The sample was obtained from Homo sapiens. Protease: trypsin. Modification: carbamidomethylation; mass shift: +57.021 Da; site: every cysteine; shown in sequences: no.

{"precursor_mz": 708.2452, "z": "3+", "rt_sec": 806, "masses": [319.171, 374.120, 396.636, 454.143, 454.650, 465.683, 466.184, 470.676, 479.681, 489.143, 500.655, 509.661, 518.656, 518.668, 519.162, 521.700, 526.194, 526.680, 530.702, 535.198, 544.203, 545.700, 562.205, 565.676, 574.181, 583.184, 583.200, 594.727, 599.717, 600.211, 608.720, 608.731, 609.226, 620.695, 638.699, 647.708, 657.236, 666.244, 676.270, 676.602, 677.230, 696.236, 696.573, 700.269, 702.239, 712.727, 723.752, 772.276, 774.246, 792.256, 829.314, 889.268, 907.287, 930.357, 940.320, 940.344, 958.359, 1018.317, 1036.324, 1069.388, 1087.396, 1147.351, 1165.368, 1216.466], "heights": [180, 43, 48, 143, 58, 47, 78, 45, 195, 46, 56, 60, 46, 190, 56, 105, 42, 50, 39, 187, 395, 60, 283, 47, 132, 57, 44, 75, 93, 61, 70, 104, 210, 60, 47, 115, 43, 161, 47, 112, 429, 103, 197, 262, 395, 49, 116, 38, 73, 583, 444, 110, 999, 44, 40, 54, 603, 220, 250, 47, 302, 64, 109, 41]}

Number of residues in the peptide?
Number of residues: 17.

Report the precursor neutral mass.
2121.714 Da [(m/z − 1.00728) × 3].

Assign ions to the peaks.
319.17,y3 +GSR
562.21,y4 +Y(ph)
677.23,y5 +D
792.26,y6 +D
396.64,y6(2+)
907.29,y7 +D
454.14,y7(2+)
1036.32,y8 +E
518.67,y8(2+)
1165.37,y9 +E
583.18,y9(2+)
647.71,y10(2+) +E
700.27,b6
829.31,b7 +E
958.36,b8 +E
479.68,b8(2+)
1087.40,b9 +E
544.20,b9(2+)
608.72,b10(2+) +E
666.24,b11(2+) +D
723.75,b12(2+) +D
774.25,y6-H2O
889.27,y7-H2O
1018.32,y8-H2O
509.66,y8-H2O(2+)
1147.35,y9-H2O
574.18,y9-H2O(2+)
638.70,y10-H2O(2+)
940.34,b8-H2O
470.68,b8-H2O(2+)
1069.39,b9-H2O
535.20,b9-H2O(2+)
599.72,b10-H2O(2+)
600.21,b10-NH3(2+)
657.24,b11-H2O(2+)
930.36,a8
702.24,precursor-H2O(3+)
374.12,internal EED

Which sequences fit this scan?
FNHDGEEEEEDDDY(ph)GSR
Confidence: confident, 99%
Alternative assignments: n/a

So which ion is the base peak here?
Peak at m/z 907.287, assigned y7: the last 7 residues (DDDYGSR), charge 1+.

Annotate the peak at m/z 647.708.
The ion observed at m/z 647.708 is y10(2+). It represents the last 10 residues (EEEDDDYGSR), charge 2+.

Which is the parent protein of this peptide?
Zinc finger CCCH domain-containing protein 14 (ZC3H14, Q6PJT7), residues 308 to 324.

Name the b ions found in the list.
b6, b7, b8, b9, b10, b11 and b12.